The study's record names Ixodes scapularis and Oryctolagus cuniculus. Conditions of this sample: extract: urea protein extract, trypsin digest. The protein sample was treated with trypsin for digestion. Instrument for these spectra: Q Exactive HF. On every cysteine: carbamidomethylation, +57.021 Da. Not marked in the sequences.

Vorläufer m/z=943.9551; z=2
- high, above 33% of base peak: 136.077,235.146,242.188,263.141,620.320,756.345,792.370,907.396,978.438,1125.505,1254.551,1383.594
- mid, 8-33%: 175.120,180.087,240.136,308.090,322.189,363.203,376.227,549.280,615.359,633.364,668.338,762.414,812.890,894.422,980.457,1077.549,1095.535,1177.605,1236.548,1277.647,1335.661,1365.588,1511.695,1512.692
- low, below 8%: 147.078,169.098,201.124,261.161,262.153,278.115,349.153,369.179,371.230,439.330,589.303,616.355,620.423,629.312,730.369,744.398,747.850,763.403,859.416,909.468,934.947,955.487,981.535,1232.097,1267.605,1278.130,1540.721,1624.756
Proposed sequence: VYLKEEFADGDAWTSR
Confidence: 0.99
Chemical formula: C85H123N21O28 | Calculated mass: 1885.8846 Da | Matched intensity: 83% | Bonds covered: 14 of 15 | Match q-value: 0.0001 | Observed mass: 1885.896 Da | Order not fixed by the main ion series: G10-D11
Peak assignments:
* 136.077 = Y immonium
* 175.120 = y1
* 235.146 = a2
* 242.188 = int(LK)
* 262.153 = y2
* 263.141 = b2
* 363.203 = y3
* 371.230 = int(LKE)
* 376.227 = b3
* 549.280 = y4
* 615.359 = b5-18
* 620.320 = y5
* 633.364 = b5
* 744.398 = b6-18
* 756.345 = y13^2
* 762.414 = b6
* 792.370 = y7
* 812.890 = y14^2
* 894.422 = y15^2
* 907.396 = y8
* 909.468 = b7
* 934.947 = prec-18^2
* 978.438 = y9
* 1095.535 = b9
* 1125.505 = y10
* 1236.548 = y11-18
* 1254.551 = y11
* 1267.605 = b11
* 1365.588 = y12-18
* 1383.594 = y12
* 1511.695 = y13
* 1512.692 = y13 isotope
* 1624.756 = y14